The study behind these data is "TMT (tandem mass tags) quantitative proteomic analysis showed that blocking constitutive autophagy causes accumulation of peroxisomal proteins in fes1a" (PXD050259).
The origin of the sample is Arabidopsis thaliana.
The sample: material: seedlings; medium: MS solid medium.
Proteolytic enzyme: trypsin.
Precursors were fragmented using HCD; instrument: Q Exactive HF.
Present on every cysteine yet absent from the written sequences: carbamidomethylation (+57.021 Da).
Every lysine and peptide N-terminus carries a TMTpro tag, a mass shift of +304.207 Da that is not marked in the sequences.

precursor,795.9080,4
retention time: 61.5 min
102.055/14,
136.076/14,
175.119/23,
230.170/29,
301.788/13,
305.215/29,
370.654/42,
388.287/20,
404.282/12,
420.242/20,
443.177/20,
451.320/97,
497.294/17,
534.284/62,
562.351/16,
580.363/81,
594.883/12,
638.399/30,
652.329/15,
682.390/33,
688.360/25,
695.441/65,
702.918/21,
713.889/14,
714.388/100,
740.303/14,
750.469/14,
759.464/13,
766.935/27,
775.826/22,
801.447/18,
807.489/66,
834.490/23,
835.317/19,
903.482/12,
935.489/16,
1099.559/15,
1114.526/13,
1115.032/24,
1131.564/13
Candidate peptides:
1. DNPGLDDDDDSAELESGTFKK [90%]
Modifications: only the fixed ones
Monoisotopic mass: 3179.5928 Da
Bonds covered: 9 of 20
Precursor neutral mass: 3179.603 Da
Assigned peaks:
102.055/14 imm E,
136.076/14 unassigned,
175.119/23 unassigned,
230.170/29 unassigned,
301.788/13 unassigned,
305.215/29 intact tag,
370.654/42 unassigned,
388.287/20 unassigned,
404.282/12 unassigned,
420.242/20 b1,
443.177/20 unassigned,
451.320/97 y1,
497.294/17 unassigned,
534.284/62 b2,
562.351/16 unassigned,
580.363/81 unassigned,
594.883/12 y5^2,
638.399/30 y6^2,
652.329/15 unassigned,
682.390/33 unassigned,
688.360/25 b4,
695.441/65 unassigned,
702.918/21 y7^2,
713.889/14 unassigned,
714.388/100 unassigned,
740.303/14 unassigned,
750.469/14 unassigned,
759.464/13 y8^2,
766.935/27 unassigned,
775.826/22 unassigned,
801.447/18 b5,
807.489/66 unassigned,
834.490/23 unassigned,
835.317/19 unassigned,
903.482/12 unassigned,
935.489/16 unassigned,
1099.559/15 unassigned,
1114.526/13 unassigned,
1115.032/24 unassigned,
1131.564/13 unassigned